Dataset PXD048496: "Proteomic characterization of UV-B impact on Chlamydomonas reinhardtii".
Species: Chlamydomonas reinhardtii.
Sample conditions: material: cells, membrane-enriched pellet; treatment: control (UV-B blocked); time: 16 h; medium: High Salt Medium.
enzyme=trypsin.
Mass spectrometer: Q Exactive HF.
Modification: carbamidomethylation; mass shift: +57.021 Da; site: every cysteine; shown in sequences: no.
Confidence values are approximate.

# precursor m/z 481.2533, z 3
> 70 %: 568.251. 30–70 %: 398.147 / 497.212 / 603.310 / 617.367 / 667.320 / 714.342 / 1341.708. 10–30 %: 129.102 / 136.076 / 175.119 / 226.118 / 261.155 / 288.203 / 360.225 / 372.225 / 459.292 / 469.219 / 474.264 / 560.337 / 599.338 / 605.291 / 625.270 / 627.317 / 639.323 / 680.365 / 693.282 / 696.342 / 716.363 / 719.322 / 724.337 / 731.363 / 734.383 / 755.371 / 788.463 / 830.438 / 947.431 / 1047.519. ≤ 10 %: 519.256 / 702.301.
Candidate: YD[Dehydrated]HVAVGTGTVVNK - 0.85; or anything else - 0.15
Modified residues: dehydration on D2
Elemental formula: C64H100N18O20
Protein's organism: Chlamydomonas reinhardtii
Order not fixed by the main ion series: Y1-H3, N13-K14
Annotation: [(129.102, "y1-H2O"), (136.076, "imm(Y)"), (261.155, "y2"), (360.225, "y3"), (398.147, "b3"), (459.292, "y4"), (469.219, "a4"), (497.212, "b4"), (560.337, "y5"), (568.251, "b5"), (617.367, "y6"), (639.323, "b13-H2O++"), (667.320, "b6"), (696.342, "a7"), (724.337, "b7")]